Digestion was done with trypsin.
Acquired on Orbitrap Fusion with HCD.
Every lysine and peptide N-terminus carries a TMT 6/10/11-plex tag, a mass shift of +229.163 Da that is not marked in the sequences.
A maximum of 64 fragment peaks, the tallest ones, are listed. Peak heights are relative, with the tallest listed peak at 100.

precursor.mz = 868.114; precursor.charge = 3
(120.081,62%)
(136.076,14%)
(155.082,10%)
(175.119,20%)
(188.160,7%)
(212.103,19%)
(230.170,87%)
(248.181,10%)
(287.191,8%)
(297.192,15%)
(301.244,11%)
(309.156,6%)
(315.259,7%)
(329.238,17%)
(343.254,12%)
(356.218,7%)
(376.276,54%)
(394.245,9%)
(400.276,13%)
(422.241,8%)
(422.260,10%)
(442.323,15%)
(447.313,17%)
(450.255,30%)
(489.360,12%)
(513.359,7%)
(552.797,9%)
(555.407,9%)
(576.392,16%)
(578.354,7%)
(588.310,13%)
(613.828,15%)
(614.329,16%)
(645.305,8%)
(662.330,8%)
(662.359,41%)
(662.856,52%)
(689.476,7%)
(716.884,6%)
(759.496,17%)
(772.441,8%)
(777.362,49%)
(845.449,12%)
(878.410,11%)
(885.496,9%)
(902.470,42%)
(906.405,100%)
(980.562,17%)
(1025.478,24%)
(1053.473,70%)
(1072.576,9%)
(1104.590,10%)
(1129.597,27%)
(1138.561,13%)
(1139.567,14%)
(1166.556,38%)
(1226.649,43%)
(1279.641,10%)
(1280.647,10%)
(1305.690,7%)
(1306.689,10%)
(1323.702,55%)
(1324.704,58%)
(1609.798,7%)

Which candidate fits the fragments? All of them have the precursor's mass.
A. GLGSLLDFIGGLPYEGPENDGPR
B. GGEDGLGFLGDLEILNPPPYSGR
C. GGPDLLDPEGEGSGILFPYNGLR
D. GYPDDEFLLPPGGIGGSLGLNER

The answer is D.

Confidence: confident, 99%
Assignments:
b6 906.41
intact tag 230.17
b7 1053.47
immonium F 120.08
y14 iso1 1324.70
y14 1323.70
y14^2 iso1 662.86
b5 777.36
y13 1226.65
y9 902.47
y14^2 662.36
b8 1166.56
b2 450.26
y12 1129.60
a7 1025.48
y1 175.12
int. PGG 212.10
y13^2 iso1 614.33
y13^2 613.83
a8 iso1 1139.57
immonium Y 136.08
a8 1138.56
y5 588.31
y8 845.45
a6 878.41
y14-H2O iso1 1306.69
a2 422.26
b9 iso1 1280.65
b9 1279.64
int. PG 155.08
y11 1072.58
b4 662.33
b1 287.19
int. PPGGI 422.24
y14-H2O 1305.69
int. PPGG 309.16